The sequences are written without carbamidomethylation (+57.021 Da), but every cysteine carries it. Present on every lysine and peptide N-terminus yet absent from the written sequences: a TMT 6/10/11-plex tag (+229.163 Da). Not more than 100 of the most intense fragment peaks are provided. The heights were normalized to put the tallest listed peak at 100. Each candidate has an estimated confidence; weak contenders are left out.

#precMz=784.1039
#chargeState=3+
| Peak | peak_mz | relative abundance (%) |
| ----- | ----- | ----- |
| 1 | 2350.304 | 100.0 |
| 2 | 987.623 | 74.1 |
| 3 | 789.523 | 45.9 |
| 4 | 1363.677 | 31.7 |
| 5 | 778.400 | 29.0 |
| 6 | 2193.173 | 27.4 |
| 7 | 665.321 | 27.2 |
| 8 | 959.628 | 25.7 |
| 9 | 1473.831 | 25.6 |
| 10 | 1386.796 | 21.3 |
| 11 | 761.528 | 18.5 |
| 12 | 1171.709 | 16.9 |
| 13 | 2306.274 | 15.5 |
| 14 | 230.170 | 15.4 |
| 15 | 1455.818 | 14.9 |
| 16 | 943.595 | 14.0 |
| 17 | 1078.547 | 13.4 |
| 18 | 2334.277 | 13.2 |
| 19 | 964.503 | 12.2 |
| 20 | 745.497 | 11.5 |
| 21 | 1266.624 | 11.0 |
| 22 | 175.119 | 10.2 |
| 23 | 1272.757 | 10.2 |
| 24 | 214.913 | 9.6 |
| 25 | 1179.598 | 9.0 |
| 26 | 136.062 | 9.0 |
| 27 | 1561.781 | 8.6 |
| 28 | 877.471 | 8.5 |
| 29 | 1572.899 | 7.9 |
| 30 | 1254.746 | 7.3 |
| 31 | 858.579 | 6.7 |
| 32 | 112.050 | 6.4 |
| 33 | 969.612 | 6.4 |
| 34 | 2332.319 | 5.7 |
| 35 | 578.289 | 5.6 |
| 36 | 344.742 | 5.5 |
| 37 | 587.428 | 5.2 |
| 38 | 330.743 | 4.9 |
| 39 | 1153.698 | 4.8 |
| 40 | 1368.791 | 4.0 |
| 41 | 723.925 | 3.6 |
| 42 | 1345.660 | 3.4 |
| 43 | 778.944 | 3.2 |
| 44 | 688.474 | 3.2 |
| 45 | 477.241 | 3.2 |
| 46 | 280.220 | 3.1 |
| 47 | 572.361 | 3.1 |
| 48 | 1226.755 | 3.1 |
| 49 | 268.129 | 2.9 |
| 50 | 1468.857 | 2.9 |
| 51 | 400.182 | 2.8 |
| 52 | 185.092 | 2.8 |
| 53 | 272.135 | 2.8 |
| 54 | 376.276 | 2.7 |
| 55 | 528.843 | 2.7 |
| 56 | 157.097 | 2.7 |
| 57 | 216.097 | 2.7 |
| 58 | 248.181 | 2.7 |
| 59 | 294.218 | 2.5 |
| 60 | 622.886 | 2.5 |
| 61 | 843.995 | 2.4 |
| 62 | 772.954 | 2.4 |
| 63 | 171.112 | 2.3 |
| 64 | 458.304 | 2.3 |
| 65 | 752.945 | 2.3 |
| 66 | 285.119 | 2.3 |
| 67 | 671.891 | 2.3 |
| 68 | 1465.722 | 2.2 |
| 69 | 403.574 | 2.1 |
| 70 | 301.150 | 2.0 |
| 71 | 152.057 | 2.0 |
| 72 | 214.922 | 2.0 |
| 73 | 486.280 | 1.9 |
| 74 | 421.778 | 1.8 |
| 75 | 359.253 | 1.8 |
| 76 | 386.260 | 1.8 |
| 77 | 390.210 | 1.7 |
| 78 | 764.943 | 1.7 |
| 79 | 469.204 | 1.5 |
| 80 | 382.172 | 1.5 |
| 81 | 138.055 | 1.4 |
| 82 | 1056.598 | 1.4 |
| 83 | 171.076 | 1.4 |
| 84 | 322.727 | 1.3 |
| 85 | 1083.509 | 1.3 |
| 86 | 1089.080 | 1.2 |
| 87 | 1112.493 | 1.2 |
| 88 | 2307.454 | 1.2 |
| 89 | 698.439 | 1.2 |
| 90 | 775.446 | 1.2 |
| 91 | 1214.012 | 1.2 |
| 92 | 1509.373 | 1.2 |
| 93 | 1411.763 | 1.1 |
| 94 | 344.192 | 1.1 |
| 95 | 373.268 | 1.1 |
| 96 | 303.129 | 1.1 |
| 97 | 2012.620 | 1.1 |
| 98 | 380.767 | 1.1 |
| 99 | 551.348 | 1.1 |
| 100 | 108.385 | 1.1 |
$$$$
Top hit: KTTPTPSTNSVLSTSTNR
Assignment confidence: confident, 99%
Could also be: none
Chemical formula: C93[13C]8H174N26[15N]2O35 | Intensity explained: 74% | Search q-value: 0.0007 | Source protein: Serine/threonine-protein kinase MARK2 (MARK2, Q7KZI7) | Protein's organism: Homo sapiens | Neutral mass: 2349.290 Da
Peak labels: 175.119 (y(1)) | 390.210 (y(3)) | 477.241 (y(4)) | 578.289 (y(5)) | 665.321 (y(6)) | 778.400 (y(7)) | 877.471 (y(8)) | 964.503 (y(9)) | 1078.547 (y(10)) | 1179.598 (y(11)) | 1266.624 (y(12)) | 1363.677 (y(13)) | 1561.781 (y(15)) | 587.428 (b(1)) | 294.218 (b(1)^2) | 688.474 (b(2)) | 344.742 (b(2)^2) | 789.523 (b(3)) | 987.623 (b(5)) | 1171.709 (b(7)) | 1272.757 (b(8)) | 1386.796 (b(9)) | 1473.831 (b(10)) | 1572.899 (b(11)) | 272.135 (y(2)-NH3) | 1345.660 (y(13)-H2O) | 386.260 (b(3)-H2O^2) | 969.612 (b(5)-H2O) | 1153.698 (b(7)-H2O) | 1254.746 (b(8)-H2O) | 1368.791 (b(9)-H2O) | 1455.818 (b(10)-H2O) | 761.528 (a(3)) | 959.628 (a(5)) | 2350.304 (parent) | 157.097 (int PS-CO) | 185.092 (int PS) | 216.097 (int TN) | 285.119 (int STN-H2O) | 301.150 (int NSV) | 303.129 (int STN) | 400.182 (int PSTN) | 230.170 (intact tag)

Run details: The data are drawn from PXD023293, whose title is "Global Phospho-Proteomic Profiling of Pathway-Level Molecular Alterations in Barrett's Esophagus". Sample: Homo sapiens. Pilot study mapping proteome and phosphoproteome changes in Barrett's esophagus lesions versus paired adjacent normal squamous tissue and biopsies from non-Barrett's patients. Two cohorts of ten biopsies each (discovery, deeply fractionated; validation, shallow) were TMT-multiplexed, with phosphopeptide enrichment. Recorded for this sample: material: esophageal biopsy; multiplexed: Barrett's esophagus, paired adjacent normal and non-Barrett's control biopsies. Proteins were proteolysed with trypsin. Instrument | Q Exactive HF-X. Fragment peaks have been charge-reduced to 1+ wherever their charge could be determined.